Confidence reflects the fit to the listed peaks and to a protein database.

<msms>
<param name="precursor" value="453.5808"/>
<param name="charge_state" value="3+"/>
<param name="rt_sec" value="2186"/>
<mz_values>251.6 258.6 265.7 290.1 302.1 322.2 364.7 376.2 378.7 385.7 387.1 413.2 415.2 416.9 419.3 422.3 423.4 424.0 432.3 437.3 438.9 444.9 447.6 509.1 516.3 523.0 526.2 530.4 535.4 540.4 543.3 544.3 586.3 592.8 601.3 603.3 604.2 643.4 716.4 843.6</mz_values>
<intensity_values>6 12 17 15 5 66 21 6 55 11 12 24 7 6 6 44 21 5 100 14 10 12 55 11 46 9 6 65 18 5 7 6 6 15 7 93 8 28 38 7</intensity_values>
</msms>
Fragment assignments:
y2 +DR: 290.1
y3 +E: 419.3
y4 +P: 516.3
y4(2+): 258.6
y5 +S: 603.3
y5(2+): 302.1
y6 +L: 716.4
y7(2+) +L: 415.2
b2 +[+229.1629]-YH: 530.4
b2(2+): 265.7
b3 +L: 643.4
b3(2+): 322.2
b4(2+) +L: 378.7
b5 +S: 843.6
b5(2+): 422.3
b7(2+) +PE: 535.4
b8(2+) +D: 592.8
y5-NH3: 586.3
b5-H2O(2+): 413.2
precursor-H2O(3+): 447.6
y5 isotope: 604.2
Sequence: [+229.1629]-YHLLSPEDR, 99%
Mods: a TMT 6/10/11-plex tag on the N-terminus
Calculated monoisotopic mass: 1357.7193 Da
Precursor error: +0.9 ppm
Explained intensity: 70%
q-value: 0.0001
Protein match: Kelch-like protein 7 (KLHL7, Q8IXQ5)
Measured neutral mass: 1357.721 Da

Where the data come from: The sample comes from Homo sapiens. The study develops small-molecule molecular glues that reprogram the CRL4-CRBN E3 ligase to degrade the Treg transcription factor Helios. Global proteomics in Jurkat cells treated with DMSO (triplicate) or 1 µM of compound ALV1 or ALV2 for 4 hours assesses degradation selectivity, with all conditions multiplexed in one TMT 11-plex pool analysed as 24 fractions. Urea lysis, reduction/alkylation, methanol/chloroform precipitation, LysC/trypsin digestion, TMT 11-plex labelling, high-pH reversed-phase fractionation into 24 pooled fractions; nanoLC 190 min gradient on Orbitrap Fusion Lumos. Protease: trypsin. Note that the data were acquired on Orbitrap Fusion Lumos with CID fragmentation. Fragment masses are of low resolution, good to about 0.5 m/z.